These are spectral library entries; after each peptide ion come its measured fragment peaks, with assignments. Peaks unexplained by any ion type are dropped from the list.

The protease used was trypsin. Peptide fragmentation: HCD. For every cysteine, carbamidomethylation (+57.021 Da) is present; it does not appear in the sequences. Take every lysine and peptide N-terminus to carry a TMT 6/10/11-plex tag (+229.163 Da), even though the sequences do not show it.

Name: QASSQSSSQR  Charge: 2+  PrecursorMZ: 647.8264
112.086 [146] = imm. R-NH3
158.091 [180] = y1-NH3
175.118 [949] = y1
198.086 [83] = internal-SQ-H2O
216.096 [227] = internal-SQ
230.169 [965] = tag ion
286.149 [222] = y2-NH3
303.175 [119] = y2
330.232 [488] = a1
358.226 [842] = b1
373.180 [138] = y3-NH3
390.207 [102] = y3
401.269 [117] = a2
429.263 [426] = b2
477.238 [127] = y4
516.294 [424] = b3
564.269 [207] = y5
575.330 [78] = a4
585.315 [135] = b4-H2O
603.325 [398] = b4
638.821 [446] = prec-H2O²⁺
639.313 [365] = prec-NH3²⁺
692.326 [146] = y6
703.388 [183] = a5
713.372 [88] = b5-H2O
731.382 [535] = b5
779.357 [211] = y7
790.419 [119] = a6
800.403 [133] = b6-H2O
818.414 [385] = b6
866.389 [549] = y8
877.449 [136] = a7
887.434 [150] = b7-H2O
905.445 [317] = b7
919.413 [97] = y9-H2O
937.425 [1000] = y9
964.482 [122] = a8
974.466 [121] = b8-H2O
992.477 [234] = b8
Confidence: secure, 99%

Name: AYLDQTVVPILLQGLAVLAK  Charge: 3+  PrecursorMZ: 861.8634
183.148 [370] = internal-PI-CO
197.127 [74] = internal-VP
211.143 [491] = internal-PI
230.169 [231] = tag ion
242.148 [81] = internal-LQ
244.092 [100] = internal-DQ
296.194 [60] = internal-VVP
299.169 [116] = internal-LQG
310.210 [107] = internal-VPI
324.226 [274] = internal-PIL
370.207 [82] = internal-QGLA
376.273 [515] = y1
437.311 [77] = internal-PILL
447.310 [661] = y2
464.266 [94] = b2
560.393 [479] = y3
577.351 [141] = b3
622.387 [104] = internal-PILLQG
659.458 [316] = y4
692.377 [287] = b4
730.497 [294] = y5
820.434 [249] = b5
843.583 [82] = y6
893.487 [87] = a6
900.601 [211] = y7
903.468 [257] = b6-H2O
921.480 [470] = b6
992.556 [79] = a7
1020.548 [657] = b7
1028.658 [120] = y8
1119.616 [1000] = b8
1216.668 [57] = b9
1329.750 [96] = b10
Confidence: secure, 99%

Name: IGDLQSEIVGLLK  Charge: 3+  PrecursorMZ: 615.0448
157.096 [26] = internal-VG
189.085 [30] = internal-SE-CO
199.070 [121] = internal-SE-H2O
217.080 [137] = internal-SE
230.169 [344] = tag ion
242.148 [27] = internal-LQ
270.179 [48] = internal-IVG
315.257 [43] = a1
343.252 [81] = b1
376.273 [830] = y1
400.273 [43] = b2
489.356 [759] = y2
515.298 [977] = b3
600.387 [41] = a4
602.440 [194] = y3
628.381 [622] = b4
641.452 [31] = y4-H2O
659.460 [912] = y4
728.445 [79] = a5
756.438 [444] = b5
758.527 [293] = y5
815.477 [67] = a6
825.459 [307] = b6-H2O
843.469 [253] = b6
871.610 [81] = y6
944.516 [252] = a7
954.499 [129] = b7-H2O
972.511 [1000] = b7
1057.603 [27] = a8
1085.594 [181] = b8
Confidence: secure, 99%